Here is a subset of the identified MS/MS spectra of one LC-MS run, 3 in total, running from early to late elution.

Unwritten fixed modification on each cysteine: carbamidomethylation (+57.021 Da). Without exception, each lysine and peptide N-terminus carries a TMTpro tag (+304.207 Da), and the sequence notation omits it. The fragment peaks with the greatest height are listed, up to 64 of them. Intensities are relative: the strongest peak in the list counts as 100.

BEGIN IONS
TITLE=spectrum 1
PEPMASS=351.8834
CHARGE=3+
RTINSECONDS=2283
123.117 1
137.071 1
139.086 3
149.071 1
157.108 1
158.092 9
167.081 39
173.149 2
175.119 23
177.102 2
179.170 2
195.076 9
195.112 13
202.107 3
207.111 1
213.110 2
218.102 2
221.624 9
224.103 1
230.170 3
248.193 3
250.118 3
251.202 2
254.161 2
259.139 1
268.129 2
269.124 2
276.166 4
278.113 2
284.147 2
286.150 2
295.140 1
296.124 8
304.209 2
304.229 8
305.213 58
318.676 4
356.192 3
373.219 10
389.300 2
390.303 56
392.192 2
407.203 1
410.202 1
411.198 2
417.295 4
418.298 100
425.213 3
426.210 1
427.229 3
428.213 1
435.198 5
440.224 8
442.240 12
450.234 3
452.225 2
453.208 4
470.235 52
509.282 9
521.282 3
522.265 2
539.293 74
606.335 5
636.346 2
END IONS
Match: LPPS[Dehydrated]PTR, probability 0.90
Chemical formula: C42[13C]7H81N11[15N]2O12
Matched intensity: 72%
Protein: Multivesicular body subunit 12B (MVB12B, Q9H7P6)
Position in protein: 306-312
Labelled peaks: {"139.086": "internal-PS[Dehydrated]-CO", "149.071": "internal-PS[Dehydrated]-H2O", "157.108": "y1-H2O", "158.092": "y1-NH3", "167.081": "internal-PS[Dehydrated]", "175.119": "y1", "195.112": "internal-PP", "213.110": "y4-NH3(2+)", "221.624": "y4(2+)", "250.118": "internal-S[Dehydrated]PT-H2O", "259.139": "y2-NH3", "268.129": "internal-S[Dehydrated]PT", "276.166": "y2", "305.213": "cleaved tag", "318.676": "y6(2+)", "356.192": "y3-NH3", "373.219": "y3", "390.303": "a1", "418.298": "b1", "425.213": "y4-NH3", "442.240": "y4", "521.282": "y5-H2O", "522.265": "y5-NH3", "539.293": "y5", "636.346": "y6"}

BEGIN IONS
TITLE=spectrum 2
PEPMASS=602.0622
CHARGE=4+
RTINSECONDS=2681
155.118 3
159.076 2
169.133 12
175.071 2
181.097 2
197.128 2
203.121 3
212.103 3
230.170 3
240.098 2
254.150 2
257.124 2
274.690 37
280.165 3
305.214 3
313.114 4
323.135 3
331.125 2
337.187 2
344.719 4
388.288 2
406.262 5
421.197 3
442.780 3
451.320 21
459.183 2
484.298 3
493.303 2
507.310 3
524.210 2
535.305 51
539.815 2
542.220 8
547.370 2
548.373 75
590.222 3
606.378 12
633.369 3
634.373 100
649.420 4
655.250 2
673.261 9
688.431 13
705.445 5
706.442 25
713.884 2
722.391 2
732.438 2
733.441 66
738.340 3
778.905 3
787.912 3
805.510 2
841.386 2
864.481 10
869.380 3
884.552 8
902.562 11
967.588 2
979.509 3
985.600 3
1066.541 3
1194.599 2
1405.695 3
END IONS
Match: TEVVMN[Deamidated]S[Phospho]QQTPVGTPK, probability 0.85; else another sequence or form, probability 0.15
Chemical formula: C88[13C]14H172N21[15N]4O36PS
Matched intensity: 84%
Protein: Paralemmin-1 (PALM, O75781)
Position in protein: 132-147
Labelled peaks: {"159.076": "internal-GT", "169.133": "internal-PV-CO", "197.128": "internal-PV", "254.150": "internal-PVG", "257.124": "internal-QQ", "274.690": "y2(2+)", "305.214": "cleaved tag", "344.719": "y4-H2O(2+)", "406.262": "b1", "442.780": "y6-H2O(2+)", "451.320": "y1", "493.303": "y7-H2O(2+)", "507.310": "a2", "535.305": "b2", "548.373": "y2", "606.378": "a3", "634.373": "b3", "649.420": "y3", "688.431": "y4-H2O", "705.445": "a4", "706.442": "y4", "722.391": "y11-H3PO4(2+)", "733.441": "b4", "787.912": "y12-H3PO4(2+)", "805.510": "y5", "864.481": "b5", "884.552": "y6-H2O", "902.562": "y6", "979.509": "b6", "985.600": "y7-H2O", "1405.695": "b10-H3PO4"}

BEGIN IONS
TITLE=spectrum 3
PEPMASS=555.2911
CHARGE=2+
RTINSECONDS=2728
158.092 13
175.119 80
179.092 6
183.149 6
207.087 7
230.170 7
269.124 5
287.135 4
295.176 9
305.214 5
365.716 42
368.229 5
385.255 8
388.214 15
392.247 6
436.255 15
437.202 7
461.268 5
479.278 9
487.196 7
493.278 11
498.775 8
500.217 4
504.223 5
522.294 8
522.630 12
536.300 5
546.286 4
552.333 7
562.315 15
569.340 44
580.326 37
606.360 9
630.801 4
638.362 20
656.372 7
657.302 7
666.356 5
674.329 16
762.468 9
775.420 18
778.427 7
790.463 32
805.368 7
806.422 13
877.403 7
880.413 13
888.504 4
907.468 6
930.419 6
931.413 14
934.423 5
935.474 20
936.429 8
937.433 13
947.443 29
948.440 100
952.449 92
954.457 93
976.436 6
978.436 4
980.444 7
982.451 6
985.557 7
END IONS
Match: MGLS[Dehydrated]MER, probability 0.85; else another sequence or form, probability 0.15
Chemical formula: C40[13C]7H81N11[15N]2O13S2
Matched intensity: 19%
Protein: Heterogeneous nuclear ribonucleoprotein M (HNRNPM, P52272)
Position in protein: 525-531
Labelled peaks: {"158.092": "y1-NH3", "175.119": "y1", "287.135": "y2-NH3", "305.214": "cleaved tag", "436.255": "b1", "487.196": "y4-NH3", "493.278": "b2", "504.223": "y4", "546.286": "precursor-H2O(2+)", "606.360": "b3", "657.302": "y6-NH3", "674.329": "y6", "778.427": "a5", "806.422": "b5"}

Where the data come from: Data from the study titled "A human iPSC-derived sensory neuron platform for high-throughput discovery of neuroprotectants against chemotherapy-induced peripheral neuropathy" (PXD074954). Species of origin: Homo sapiens. Sample conditions: run type: fraction series; extract: Fe-NTA phosphopeptide enrichment; fraction: 4. Protein digestion was performed with trypsin. Mass spectrometer Orbitrap Ascend, fragmentation HCD.